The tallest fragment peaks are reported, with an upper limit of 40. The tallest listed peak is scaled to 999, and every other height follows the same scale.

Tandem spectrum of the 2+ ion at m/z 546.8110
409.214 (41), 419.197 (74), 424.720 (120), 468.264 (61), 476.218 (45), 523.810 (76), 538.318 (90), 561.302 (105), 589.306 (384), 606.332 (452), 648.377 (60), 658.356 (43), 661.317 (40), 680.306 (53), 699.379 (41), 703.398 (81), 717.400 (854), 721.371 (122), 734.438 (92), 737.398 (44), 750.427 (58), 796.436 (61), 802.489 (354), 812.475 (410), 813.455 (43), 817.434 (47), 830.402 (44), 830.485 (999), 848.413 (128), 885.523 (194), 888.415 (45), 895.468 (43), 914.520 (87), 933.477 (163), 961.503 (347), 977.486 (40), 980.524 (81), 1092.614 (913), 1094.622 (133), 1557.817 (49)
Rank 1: FRDGLKLML
Reliability: very strong
Chemical formula: C50H85N13O12S
Calculated mass: 1091.6161 Da
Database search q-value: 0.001
Precursor neutral mass: 1091.607 Da
Order not fixed by the main ion series: F1-D3
Peak labels: 419.197 -> b3, 476.218 -> b4, 589.306 -> b5, 717.400 -> b6, 830.485 -> b7, 961.503 -> b8, 699.379 -> b6-H2O, 812.475 -> b7-H2O, 813.455 -> b7-NH3, 561.302 -> a5, 802.489 -> a7, 1092.614 -> prec

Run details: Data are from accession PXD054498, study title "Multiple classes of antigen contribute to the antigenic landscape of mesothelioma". Sample species: Homo sapiens. Pleural effusion cells lysed; HLA class I complexes immunoprecipitated with W6/32 on Protein A resin, eluted with 10% acetic acid, filtered through a 5 kDa cutoff; Evosep One Whisper 20 SPD, timsTOF Pro 2 DDA with iRT peptides. Conditions of this sample: material: pleural effusion cells; clinical group: epithelioid malignant pleural mesothelioma; extract: HLA class I peptides (W6/32 immunoprecipitation). The spectra come from peptides that were not subjected to protease digestion. Measured on Bruker Daltonics timsTOF series.